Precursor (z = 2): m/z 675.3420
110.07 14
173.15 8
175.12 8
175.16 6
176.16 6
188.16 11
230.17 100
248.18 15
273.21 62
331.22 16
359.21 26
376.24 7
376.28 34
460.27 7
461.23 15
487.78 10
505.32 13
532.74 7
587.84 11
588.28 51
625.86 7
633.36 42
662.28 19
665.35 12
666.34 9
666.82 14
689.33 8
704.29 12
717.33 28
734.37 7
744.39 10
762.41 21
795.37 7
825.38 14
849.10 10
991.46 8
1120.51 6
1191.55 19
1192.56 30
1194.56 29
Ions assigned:
| m/z | ion |
|---|---|
| 376.28 | y1 |
| 633.36 | y3 |
| 762.41 | y4 |
| 359.21 | b1 |
| 588.28 | b3 |
| 717.33 | b4 |
| 744.39 | y4-H2O |
| 331.22 | a1 |
| 689.33 | a4 |
| 666.34 | prec-H2O++ |
| 666.82 | prec-NH3++ |
| 230.17 | tag ion |
Ranked matches:
* [TMT6plex]-ENDEPC[Carbamidomethyl]K[TMT6plex] (good)
Mods: a TMT 6/10/11-plex tag on the N-terminus, carbamidomethylation on C6 and a TMT 6/10/11-plex tag on K7 | Chemical formula: C50[13C]8H94N12[15N]2O20S | Theoretical neutral mass: 1348.6699 Da | Error: -0.3 ppm | Cleavages seen: 4 of 6 | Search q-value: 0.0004

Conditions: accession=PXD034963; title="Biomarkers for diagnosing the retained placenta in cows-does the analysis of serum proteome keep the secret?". The sample analysed here came from Bos taurus. The study asked whether the serum proteome of dairy cows reveals biomarkers of retained placenta. Serum collected 12-24 h after calving from 9 cows with retained placenta and 6 with physiologic puerperium was compared by TMT-labelled LC-MS/MS, with each run holding five samples plus a pooled internal standard. Recorded for this sample: material: serum; time: 12-24 h after calving; mixed groups: retained placenta and physiologic puerperium samples plus pooled internal standard. Enzymatic digestion was performed using trypsin. Instrument of acquisition: Q Exactive.